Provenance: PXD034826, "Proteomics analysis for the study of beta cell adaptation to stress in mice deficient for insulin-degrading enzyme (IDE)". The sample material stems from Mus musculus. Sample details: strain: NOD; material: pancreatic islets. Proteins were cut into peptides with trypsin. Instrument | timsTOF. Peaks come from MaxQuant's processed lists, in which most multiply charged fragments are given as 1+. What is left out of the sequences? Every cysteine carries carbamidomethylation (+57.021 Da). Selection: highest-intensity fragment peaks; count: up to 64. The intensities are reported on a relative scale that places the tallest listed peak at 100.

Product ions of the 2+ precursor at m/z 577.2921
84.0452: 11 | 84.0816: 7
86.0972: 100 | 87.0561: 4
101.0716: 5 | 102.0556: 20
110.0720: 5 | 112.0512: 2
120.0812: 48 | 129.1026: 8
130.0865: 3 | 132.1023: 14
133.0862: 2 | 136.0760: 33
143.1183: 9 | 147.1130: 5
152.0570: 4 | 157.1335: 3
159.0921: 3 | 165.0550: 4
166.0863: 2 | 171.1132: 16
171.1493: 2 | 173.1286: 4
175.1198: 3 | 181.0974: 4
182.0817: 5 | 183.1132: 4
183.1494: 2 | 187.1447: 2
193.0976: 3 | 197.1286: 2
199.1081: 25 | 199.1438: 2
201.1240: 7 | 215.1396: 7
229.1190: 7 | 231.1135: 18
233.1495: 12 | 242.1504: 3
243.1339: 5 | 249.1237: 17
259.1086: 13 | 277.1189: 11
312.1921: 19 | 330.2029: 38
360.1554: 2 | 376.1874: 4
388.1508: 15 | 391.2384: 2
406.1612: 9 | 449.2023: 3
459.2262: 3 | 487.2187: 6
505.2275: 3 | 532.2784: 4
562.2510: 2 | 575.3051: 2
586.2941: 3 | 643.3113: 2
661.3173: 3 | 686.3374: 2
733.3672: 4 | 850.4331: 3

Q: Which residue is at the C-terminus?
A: L/I = leucine or isoleucine.

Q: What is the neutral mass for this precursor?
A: In daltons, 1152.570, from (m/z − 1.00728) × 2.

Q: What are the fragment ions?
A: y1+ at 132.1023, y2+ at 233.1495, y3+ at 330.2029, b2+ at 277.1189, b3+ at 406.1612, b4+ at 505.2275, b6+ at 661.3173, y2-H2O+ at 215.1396, y3-H2O+ at 312.1921, y5-H2O+ at 532.2784, b2-H2O+ at 259.1086, b3-H2O+ at 388.1508, b4-H2O+ at 487.2187, b5-H2O+ at 586.2941, b6-H2O+ at 643.3113, a1+ at 102.0556, a2+ at 249.1237, int. PT-CO at 171.1132, int. VV-CO at 171.1493, int. PT-H2O at 181.0974, int. PT at 199.1081, int. VV at 199.1438, int. EV-CO at 201.1240, int. EV at 229.1190, int. FEV at 376.1874, immonium E-H2O at 84.0452, immonium L/I at 86.0972, immonium F at 120.0812, immonium Y at 136.0760

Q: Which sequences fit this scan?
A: EFEVVGYPTL, probability 99%

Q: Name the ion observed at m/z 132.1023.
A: The annotation at m/z 132.1023 is y1+, which stands for the last residue (L), charge 1+.

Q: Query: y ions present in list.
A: y1, y2 and y3.